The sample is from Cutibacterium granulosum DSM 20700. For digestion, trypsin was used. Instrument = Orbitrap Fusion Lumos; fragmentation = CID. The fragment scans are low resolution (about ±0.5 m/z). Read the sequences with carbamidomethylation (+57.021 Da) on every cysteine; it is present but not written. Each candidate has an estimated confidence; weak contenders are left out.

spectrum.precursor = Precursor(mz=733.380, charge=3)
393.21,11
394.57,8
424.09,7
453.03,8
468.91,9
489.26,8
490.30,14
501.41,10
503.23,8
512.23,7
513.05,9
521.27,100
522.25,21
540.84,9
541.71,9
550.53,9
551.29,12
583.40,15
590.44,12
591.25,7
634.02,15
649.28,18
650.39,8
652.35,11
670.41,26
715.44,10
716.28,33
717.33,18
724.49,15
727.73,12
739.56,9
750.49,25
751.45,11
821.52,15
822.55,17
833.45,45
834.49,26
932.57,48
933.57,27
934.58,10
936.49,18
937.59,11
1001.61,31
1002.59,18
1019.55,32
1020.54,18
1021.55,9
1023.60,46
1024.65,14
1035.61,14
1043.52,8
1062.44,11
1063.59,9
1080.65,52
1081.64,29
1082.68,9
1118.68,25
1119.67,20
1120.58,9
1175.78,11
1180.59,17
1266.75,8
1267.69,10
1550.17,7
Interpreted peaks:
m/z 424.09: y4
m/z 521.27: y5
m/z 649.28: y6
m/z 750.49: y7
m/z 821.52: y8
m/z 936.49: y9
m/z 468.91: y9^2+
m/z 1023.60: y10
m/z 1080.65: y11
m/z 540.84: y11^2+
m/z 590.44: y12^2+
m/z 1266.75: y13
m/z 634.02: y13^2+
m/z 583.40: b5
m/z 670.41: b6
m/z 833.45: b7
m/z 932.57: b8
m/z 1019.55: b9
m/z 1118.68: b10
m/z 1175.78: b11
m/z 652.35: b6-18
m/z 1001.61: b9-18
m/z 503.23: y5-18 or y10-18^2+
m/z 727.73: parent-18^3+
m/z 522.25: y5 isotope
m/z 650.39: y6 isotope
m/z 751.45: y7 isotope
m/z 834.49: b7 isotope
m/z 933.57: b8 isotope
m/z 937.59: y9 isotope
m/z 1020.54: b9 isotope
m/z 1024.65: y10 isotope
m/z 1081.64: y11 isotope
m/z 1119.67: b10 isotope
Possible sequences:
  RQNLASYVSVGSDATKPGYGK [very strong, 99%]
Modified residues: none
Chemical formula: C95H152N28O32
Calculated monoisotopic mass: 2197.1127 Da
Matched intensity: 69%
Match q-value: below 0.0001
Residues whose order the peaks leave open: R1-A5, G18-K21